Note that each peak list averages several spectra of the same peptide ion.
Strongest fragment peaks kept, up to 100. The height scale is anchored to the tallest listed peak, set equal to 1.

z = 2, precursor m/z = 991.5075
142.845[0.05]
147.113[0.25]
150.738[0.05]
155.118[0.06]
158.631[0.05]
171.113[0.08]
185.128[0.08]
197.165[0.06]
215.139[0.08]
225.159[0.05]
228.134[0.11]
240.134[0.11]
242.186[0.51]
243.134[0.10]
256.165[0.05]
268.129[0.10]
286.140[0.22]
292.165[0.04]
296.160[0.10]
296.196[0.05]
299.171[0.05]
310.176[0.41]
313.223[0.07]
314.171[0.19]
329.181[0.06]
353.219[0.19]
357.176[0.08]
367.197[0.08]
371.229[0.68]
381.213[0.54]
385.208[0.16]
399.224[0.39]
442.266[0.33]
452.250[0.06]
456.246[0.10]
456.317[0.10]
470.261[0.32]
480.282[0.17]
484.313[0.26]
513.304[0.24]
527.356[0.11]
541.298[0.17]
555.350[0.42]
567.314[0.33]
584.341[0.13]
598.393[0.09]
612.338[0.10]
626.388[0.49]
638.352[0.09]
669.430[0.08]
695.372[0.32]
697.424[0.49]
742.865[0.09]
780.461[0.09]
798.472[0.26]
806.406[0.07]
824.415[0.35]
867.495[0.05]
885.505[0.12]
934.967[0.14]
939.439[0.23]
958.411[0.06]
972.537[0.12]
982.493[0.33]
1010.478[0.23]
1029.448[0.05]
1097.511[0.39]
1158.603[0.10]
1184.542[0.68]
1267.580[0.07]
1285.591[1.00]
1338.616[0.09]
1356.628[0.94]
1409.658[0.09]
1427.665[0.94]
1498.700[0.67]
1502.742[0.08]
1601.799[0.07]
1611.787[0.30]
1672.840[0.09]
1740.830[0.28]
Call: LKELAAATSSADEGASVAYK, probability 99%
Modifications: none
Formula: C85H140N22O32
Residues the ladder does not order: none
Peaks accounted for: 147.11 = y1+, 310.18 = y2+, 381.21 = y3+, 480.28 = y4+, 567.31 = y5+, 638.35 = y6+, 695.37 = y7+, 824.42 = y8+, 939.44 = y9+, 1010.48 = y10+, 1097.51 = y11+, 1184.54 = y12+, 1285.59 = y13+, 1356.63 = y14+, 1427.67 = y15+, 1498.70 = y16+, 1611.79 = y17+, 1740.83 = y18+, 934.97 = y19++, 242.19 = b2+, 371.23 = b3+, 484.31 = b4+, 555.35 = b5+, 626.39 = b6+, 697.42 = b7+, 798.47 = b8+, 885.51 = b9+, 972.54 = b10+, 1158.60 = b12+, 1502.74 = b16+, 1601.80 = b17+, 1672.84 = b18+, 292.17 = y2-H2O+, 1267.58 = y13-H2O+, 1338.62 = y14-H2O+, 1409.66 = y15-H2O+, 225.16 = b2-NH3+, 353.22 = b3-H2O+, 780.46 = b8-H2O+, 867.50 = b9-H2O+, 742.87 = b16-H2O++, 456.32 = a4+, 527.36 = a5+, 598.39 = a6+, 669.43 = a7+, 171.11 = internal-VA, 185.13 = internal-LA, 215.14 = internal-EL-CO, 243.13 = internal-EL, 256.17 = internal-LAA, 296.16 = internal-ELA-H2O, 314.17 = internal-ELA, 329.18 = internal-ASVA, 385.21 = internal-ELAA, 442.27 = internal-KELA

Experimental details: Biological source: Escherichia coli. Fragmentation type: HCD.